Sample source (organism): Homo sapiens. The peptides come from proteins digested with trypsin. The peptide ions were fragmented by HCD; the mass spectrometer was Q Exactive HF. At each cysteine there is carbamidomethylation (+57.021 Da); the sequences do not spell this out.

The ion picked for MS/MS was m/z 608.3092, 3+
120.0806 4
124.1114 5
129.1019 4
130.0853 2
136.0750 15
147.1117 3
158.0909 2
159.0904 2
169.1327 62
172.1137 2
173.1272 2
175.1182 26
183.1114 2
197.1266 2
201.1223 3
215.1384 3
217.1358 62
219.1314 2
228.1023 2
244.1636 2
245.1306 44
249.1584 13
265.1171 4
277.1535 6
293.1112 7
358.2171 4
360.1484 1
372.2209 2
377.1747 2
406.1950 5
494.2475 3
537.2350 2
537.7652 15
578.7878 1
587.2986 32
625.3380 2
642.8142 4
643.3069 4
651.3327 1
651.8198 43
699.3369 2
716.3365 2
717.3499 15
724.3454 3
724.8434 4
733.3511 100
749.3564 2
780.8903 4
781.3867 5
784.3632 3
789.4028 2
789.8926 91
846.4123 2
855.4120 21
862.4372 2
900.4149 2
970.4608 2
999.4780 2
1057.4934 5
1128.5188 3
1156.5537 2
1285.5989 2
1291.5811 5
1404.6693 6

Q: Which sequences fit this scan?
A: LMIYEVSNRPSGVSN(+0.98)R, 98%

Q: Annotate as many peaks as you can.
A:
mz,ion
136.0750,Imm-Y
158.0909,y1-NH3
175.1182,y1
217.1358,a2
245.1306,b2
249.1584,int. IY-CO
265.1171,int. YE-CO
277.1535,int. IY
293.1112,int. YE
358.2171,b3
360.1484,y3-NH3
377.1747,y3
406.1950,int. IYE
494.2475,y9²⁺
537.2350,int. MIYE
537.7652,y10²⁺
578.7878,y11-NH3²⁺
587.2986,y11²⁺
642.8142,y12-H2O²⁺
643.3069,y12-NH3²⁺
651.8198,y12²⁺
699.3369,y7-H2O
717.3499,y7
724.3454,y13-H2O²⁺
724.8434,y13-NH3²⁺
733.3511,y13²⁺
780.8903,y14-H2O²⁺
781.3867,y14-NH3²⁺
789.8926,y14²⁺
846.4123,y15-H2O²⁺
855.4120,y15²⁺
970.4608,y9-NH3
1057.4934,y10-NH3
1156.5537,y11-NH3
1285.5989,y12-NH3